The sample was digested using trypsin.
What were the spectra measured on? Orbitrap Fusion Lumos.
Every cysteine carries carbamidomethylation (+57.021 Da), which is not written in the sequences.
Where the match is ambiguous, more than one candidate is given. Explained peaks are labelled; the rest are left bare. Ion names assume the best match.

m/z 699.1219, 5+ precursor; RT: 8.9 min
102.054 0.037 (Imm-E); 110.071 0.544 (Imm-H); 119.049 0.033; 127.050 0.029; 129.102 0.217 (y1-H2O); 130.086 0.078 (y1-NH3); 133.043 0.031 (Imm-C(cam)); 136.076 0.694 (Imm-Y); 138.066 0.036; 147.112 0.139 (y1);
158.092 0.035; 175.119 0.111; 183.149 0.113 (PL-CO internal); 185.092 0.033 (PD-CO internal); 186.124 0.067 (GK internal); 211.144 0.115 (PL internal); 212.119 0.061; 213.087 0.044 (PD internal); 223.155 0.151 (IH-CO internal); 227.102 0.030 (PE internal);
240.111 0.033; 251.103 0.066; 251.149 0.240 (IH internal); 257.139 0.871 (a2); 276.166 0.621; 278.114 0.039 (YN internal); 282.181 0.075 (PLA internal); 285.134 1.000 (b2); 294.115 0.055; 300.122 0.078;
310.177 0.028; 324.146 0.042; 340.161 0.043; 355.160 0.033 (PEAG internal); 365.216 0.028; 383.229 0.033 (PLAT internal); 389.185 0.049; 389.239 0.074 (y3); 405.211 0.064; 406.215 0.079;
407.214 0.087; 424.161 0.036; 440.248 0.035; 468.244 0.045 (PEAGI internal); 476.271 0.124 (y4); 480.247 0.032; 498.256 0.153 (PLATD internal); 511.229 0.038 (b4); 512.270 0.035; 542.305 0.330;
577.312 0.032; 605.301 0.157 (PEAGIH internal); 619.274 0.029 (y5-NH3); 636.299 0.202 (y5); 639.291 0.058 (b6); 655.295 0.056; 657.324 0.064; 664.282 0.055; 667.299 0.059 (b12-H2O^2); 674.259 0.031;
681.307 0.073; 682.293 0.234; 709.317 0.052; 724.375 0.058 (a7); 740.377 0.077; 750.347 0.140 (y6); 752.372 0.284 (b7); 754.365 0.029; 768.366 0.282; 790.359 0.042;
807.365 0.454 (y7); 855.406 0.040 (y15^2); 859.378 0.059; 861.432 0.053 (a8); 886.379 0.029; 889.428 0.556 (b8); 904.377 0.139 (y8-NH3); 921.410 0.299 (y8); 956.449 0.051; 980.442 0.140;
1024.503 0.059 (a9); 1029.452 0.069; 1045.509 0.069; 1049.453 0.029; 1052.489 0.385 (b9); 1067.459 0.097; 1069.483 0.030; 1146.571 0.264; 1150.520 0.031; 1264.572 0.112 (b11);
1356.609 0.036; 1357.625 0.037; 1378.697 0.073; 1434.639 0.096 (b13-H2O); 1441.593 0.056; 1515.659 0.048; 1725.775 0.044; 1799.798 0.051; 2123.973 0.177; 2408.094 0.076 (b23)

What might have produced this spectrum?
HFPEAGIHYPDSTTGDGKPLATDYNGNCSLEK
Conf.: 99%

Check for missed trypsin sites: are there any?
The peptide contains none.

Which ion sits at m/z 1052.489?
The ion b9 gives the peak at m/z 1052.489; it corresponds to the first 9 residues (HFPEAGIHY), charge 1+.